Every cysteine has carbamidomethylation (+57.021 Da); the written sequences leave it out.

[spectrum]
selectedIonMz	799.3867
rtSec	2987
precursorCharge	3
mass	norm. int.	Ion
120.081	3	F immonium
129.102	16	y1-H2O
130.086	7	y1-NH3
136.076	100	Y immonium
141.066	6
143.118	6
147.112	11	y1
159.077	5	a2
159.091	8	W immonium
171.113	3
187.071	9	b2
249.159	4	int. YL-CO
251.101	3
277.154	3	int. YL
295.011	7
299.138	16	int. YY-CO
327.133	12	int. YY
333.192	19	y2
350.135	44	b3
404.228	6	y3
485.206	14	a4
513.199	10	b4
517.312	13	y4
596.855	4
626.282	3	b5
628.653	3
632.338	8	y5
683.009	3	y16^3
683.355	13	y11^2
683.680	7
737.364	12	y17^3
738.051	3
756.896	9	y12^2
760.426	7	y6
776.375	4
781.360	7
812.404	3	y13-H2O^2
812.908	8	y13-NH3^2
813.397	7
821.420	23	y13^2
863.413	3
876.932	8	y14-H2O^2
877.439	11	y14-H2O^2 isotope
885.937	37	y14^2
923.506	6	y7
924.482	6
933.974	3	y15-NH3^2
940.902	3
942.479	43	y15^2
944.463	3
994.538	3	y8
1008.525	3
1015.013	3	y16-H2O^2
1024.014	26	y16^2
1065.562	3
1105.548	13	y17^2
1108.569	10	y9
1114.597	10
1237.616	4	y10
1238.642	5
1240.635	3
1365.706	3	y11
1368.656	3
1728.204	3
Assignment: ADYYLEEFKENAYKDLAWK
Probability: 99%
Chemical formula: C113H158N24O34; Theoretical neutral mass: 2395.1372 Da; Intensity explained: 84%; Backbone bonds with an ion: 17 of 18; Residues whose order the peaks leave open: A1-D2

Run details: The analysed material came from Homo sapiens. Digest: trypsin. Acquired with HCD fragmentation.